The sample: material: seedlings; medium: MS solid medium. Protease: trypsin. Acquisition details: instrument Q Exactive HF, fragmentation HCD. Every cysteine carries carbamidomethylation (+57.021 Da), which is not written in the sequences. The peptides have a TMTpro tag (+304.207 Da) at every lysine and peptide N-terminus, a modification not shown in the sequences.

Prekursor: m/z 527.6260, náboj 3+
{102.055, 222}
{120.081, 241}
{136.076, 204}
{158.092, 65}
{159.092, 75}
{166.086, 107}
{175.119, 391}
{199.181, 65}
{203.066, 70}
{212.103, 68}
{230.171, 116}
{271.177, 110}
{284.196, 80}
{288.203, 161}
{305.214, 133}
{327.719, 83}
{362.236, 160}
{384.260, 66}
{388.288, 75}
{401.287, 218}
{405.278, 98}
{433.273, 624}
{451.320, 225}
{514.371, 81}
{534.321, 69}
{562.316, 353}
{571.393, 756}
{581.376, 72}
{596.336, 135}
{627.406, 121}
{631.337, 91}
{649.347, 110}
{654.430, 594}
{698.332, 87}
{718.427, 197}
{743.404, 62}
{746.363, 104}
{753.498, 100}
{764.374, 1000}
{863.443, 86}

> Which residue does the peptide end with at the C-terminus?
That is arginine (R).

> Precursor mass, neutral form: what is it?
1579.856 Da, i.e. (m/z − 1.00728) × 3.

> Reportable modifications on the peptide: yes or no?
Yes, this peptide has oxidation on M7.

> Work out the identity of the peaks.
  175.119 y1
  288.203 y2
  401.287 y3
  514.371 y4
  571.393 y5
  718.427 y6
  362.236 b1
  433.273 b2
  562.316 b3
  649.347 b4
  764.374 b5
  863.443 b6
  158.092 y1-NH3
  271.177 y2-NH3
  384.260 y3-NH3
  654.430 y6-CH4SO
  753.498 y7-CH4SO
  631.337 b4-H2O
  746.363 b5-H2O
  405.278 a2
  534.321 a3
  203.066 int(SD)
  284.196 int(GLL)
  102.055 immonium E
  305.214 whole tag

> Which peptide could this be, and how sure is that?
{"GAESDVM[+15.9949]GLLLR": 0.99}